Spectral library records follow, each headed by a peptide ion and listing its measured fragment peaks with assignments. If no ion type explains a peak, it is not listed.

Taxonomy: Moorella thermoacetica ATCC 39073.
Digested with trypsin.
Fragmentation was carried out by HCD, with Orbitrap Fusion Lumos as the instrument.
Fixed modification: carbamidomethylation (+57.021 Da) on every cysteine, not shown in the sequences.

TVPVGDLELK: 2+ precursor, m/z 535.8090
129.102|6 [y1-18]
130.086|2 [y1-17]
147.113|7 [y1]
169.134|41 [internal-VP-28]
173.129|79 [a2]
197.129|16 [internal-VP]
201.123|16 [b2]
242.187|2 [y2-18]
243.134|2 [internal-LE]
254.150|2 [internal-PVG]
260.197|17 [y2]
286.140|2 [internal-GDL]
369.177|13 [internal-PVGD]
371.230|2 [y3-18]
389.239|3 [y3]
415.182|6 [internal-GDLE]
435.750|100 [y8^2]
454.266|2 [b5]
482.262|4 [internal-PVGDL]
502.325|12 [y4]
611.304|17 [internal-PVGDLE]
617.352|3 [y5]
674.372|80 [y6]
773.441|41 [y7]
852.479|3 [y8-18]
870.493|80 [y8]
Posterior probability: 99%